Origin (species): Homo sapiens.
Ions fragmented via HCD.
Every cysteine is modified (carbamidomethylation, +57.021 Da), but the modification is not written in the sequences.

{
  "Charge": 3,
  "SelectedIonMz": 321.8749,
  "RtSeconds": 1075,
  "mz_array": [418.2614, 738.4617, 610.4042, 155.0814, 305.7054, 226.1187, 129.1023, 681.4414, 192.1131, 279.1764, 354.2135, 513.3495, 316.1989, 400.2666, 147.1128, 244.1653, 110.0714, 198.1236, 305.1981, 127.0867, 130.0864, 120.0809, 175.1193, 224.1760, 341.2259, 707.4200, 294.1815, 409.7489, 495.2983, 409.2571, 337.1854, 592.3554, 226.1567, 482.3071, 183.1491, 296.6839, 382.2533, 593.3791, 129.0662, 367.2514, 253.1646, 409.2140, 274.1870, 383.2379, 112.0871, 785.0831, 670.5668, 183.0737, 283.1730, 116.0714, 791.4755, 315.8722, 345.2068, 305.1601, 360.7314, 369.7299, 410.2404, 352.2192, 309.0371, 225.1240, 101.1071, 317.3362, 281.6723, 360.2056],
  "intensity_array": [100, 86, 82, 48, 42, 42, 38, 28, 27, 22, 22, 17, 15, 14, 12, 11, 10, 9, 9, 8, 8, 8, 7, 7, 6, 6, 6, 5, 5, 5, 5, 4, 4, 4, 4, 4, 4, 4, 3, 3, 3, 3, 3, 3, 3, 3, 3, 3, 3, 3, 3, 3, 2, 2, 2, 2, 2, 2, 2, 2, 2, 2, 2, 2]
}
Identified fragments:
y1: 147.1128
y2: 244.1653
y3: 400.2666
y4: 513.3495
y5: 610.4042
y5^2+: 305.7054
y6: 681.4414
y6^2+: 341.2259
y7: 738.4617
y8^2+: 418.2614
y8^3+: 279.1764
b2: 226.1567
b3: 283.1730
b4: 354.2135
b7^2+: 360.7314
b8^2+: 409.2571
y1-18: 129.1023
y1-17: 130.0864
y3-18: 382.2533
y3-17: 383.2379
y5-17: 593.3791
y8-17^2+: 409.7489
b4-17: 337.1854
b7-17^2+: 352.2192
a1: 101.1071
parent-18^3+: 315.8722
parent-17^3+: 316.1989
parent^2+: 482.3071
int(PG-28): 127.0867
int(GA): 129.0662
int(PG): 155.0814
int(PGA): 226.1187
int(PGAPLR): 592.3554
imm(R-17): 112.0871
Matches:
* KPGAPLRPK [0.99]
Elemental formula: C44H78N14O10
Theoretical neutral mass: 962.6025 Da
Share of listed intensity explained: 81%
Order not shown by the fragments: none